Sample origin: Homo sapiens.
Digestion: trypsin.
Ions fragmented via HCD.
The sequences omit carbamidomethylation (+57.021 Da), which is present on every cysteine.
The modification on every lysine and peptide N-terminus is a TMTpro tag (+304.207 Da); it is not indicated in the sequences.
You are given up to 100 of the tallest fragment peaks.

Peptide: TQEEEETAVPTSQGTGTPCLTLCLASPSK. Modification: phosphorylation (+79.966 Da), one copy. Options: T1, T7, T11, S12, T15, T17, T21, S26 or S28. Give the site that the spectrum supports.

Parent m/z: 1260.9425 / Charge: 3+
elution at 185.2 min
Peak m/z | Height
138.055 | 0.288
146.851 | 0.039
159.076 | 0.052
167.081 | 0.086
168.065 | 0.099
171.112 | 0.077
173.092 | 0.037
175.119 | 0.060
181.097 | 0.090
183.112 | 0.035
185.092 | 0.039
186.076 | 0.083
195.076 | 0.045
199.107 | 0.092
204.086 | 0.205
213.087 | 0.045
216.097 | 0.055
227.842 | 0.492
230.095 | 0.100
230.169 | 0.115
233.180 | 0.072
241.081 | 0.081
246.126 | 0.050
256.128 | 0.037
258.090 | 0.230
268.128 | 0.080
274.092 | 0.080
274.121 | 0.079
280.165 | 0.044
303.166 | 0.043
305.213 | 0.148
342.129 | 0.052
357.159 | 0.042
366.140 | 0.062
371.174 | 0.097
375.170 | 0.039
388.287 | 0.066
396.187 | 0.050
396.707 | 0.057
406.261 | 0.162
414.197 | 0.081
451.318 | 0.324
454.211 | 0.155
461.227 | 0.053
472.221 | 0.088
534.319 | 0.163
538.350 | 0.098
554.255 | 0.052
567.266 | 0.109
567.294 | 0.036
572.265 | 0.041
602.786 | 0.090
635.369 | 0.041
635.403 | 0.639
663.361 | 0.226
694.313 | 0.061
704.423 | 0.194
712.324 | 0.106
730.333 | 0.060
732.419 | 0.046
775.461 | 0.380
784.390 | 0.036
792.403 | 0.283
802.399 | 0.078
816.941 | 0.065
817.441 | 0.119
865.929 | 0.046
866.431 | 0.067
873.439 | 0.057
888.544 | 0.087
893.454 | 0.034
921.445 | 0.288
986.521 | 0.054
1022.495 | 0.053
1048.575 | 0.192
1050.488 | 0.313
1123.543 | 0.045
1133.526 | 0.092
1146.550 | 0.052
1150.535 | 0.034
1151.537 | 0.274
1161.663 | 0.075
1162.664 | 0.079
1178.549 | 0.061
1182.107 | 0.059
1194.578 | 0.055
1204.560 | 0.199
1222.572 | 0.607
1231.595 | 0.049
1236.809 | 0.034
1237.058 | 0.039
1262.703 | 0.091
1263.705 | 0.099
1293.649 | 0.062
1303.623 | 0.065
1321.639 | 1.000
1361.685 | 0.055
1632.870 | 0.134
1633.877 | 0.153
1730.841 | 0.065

The answer is S26, corresponding to TQEEEETAVPTSQGTGTPCLTLCLAS(ph)PSK. For y(2) at 538.350 and y(3) at 635.403, S26 gives a match and placement on S28 gives none. Modification at S26 explains y(4) at 802.399, y(5) at 873.439 and y(6) at 986.521; modification at T21 does not. With the modification on S26 there is a fit to y(4) at 802.399, y(5) at 873.439 and y(12) at 1730.841; with it on T17 there is not.

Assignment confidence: confident
What each peak is:
mz,ion
159.08,int GT
167.08,int PS-H2O
171.11,int AV
173.09,int TA
181.10,int PT-H2O
185.09,int PS
199.11,int PT
216.10,int SQ
230.10,int PC-CO
246.13,int CL-CO
256.13,int GTP
258.09,int PC
274.12,int CL
305.21,cleaved tag
357.16,int CLT-H2O
371.17,int PCL
375.17,int CLT
406.26,b(1)
414.20,int PTSQ
451.32,y(1)
472.22,int TPCL
534.32,b(2)
538.35,y(2)
572.27,int PTSQGT
635.37,a(3)
635.40,y(3)
663.36,b(3)
704.42,y(4)-H3PO4
775.46,y(5)-H3PO4
784.39,y(4)-H2O
792.40,b(4)
802.40,y(4)
816.94,y(12)-H3PO4 2+
817.44,y(12)-H3PO4 2+ M+1
865.93,y(12) 2+
866.43,y(12) 2+ M+1
873.44,y(5)
888.54,y(6)-H3PO4
893.45,a(5)
921.45,b(5)
986.52,y(6)
1022.50,a(6)
1048.58,y(7)-H3PO4
1050.49,b(6)
1123.54,a(7)
1133.53,b(7)-H2O
1146.55,y(7)
1151.54,b(7)
1161.66,y(8)-H3PO4
1162.66,y(8)-H3PO4 M+1
1194.58,a(8)
1204.56,b(8)-H2O
1222.57,b(8)
1262.70,y(9)-H3PO4
1263.71,y(9)-H3PO4 M+1
1293.65,a(9)
1303.62,b(9)-H2O
1321.64,b(9)
1632.87,y(12)-H3PO4
1633.88,y(12)-H3PO4 M+1
1730.84,y(12)